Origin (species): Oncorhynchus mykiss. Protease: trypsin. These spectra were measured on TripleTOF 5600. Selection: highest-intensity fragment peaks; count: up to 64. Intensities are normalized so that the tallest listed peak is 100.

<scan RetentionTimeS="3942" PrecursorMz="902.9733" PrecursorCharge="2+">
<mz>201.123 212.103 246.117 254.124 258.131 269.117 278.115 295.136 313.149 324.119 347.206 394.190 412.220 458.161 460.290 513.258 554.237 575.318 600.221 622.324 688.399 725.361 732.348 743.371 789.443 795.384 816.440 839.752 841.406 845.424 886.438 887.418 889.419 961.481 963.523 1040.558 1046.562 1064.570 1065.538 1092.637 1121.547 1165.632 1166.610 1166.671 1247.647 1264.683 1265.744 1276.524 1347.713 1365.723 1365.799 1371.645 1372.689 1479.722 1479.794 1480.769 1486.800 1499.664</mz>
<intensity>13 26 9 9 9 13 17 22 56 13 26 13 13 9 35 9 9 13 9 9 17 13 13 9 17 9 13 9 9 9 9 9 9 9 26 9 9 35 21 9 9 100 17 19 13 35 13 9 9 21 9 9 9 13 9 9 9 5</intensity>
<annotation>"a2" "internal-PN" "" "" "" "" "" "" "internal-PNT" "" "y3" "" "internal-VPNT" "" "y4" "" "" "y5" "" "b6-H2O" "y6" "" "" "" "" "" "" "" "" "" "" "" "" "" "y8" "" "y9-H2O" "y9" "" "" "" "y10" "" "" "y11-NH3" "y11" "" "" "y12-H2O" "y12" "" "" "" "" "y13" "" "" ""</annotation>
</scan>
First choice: EVPNTVTTFQLDITAR
Reliability: 0.99
Could also be: none found
Mods: none | Mass error: -2.6 ppm | Intensity explained: 52% | Cleavages seen: 10 of 15